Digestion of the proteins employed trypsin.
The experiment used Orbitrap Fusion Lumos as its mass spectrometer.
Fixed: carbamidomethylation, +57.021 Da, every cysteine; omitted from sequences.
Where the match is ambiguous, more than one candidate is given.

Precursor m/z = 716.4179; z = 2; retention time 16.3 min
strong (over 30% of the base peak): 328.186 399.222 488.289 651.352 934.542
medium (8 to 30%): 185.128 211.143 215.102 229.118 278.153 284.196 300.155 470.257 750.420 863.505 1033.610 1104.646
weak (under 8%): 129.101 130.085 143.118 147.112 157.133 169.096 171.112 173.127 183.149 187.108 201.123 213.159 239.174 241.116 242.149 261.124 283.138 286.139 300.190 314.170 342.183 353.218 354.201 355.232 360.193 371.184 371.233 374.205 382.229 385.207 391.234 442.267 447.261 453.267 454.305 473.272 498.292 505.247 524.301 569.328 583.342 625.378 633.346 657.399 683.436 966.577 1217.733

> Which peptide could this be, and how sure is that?
VDLAVAIVYPLMK, 99%

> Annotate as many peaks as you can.
  129.101 y1-H2O
  130.085 y1-NH3
  143.118 internal AV-CO
  147.112 y1
  157.133 internal LA-CO
  171.112 internal AV
  183.149 internal PL-CO
  185.128 internal LA
  187.108 a2
  201.123 internal DL-CO
  211.143 internal PL
  213.159 internal IV
  215.102 b2
  229.118 internal DL
  242.149 internal AVA
  261.124 y2-NH3
  278.153 y2
  284.196 internal LAV
  300.155 internal DLA
  300.190 a3
  328.186 b3
  342.183 internal PLM
  355.232 internal LAVA
  360.193 internal VYP
  374.205 internal YPL
  391.234 y3
  399.222 b4
  447.261 internal AIVY
  473.272 internal IVYP
  488.289 y4
  498.292 b5
  505.247 internal YPLM
  569.328 b6
  651.352 y5
  750.420 y6
  863.505 y7
  934.542 y8
  1033.610 y9
  1104.646 y10
  1217.733 y11

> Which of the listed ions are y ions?
y1, y2, y3, y4, y5, y6, y7, y8, y9, y10 and y11.

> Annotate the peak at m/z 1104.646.
That's y10 at m/z 1104.646, in other words the last 10 residues (AVAIVYPLMK), charge 1+.

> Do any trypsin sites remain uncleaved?
No site was missed.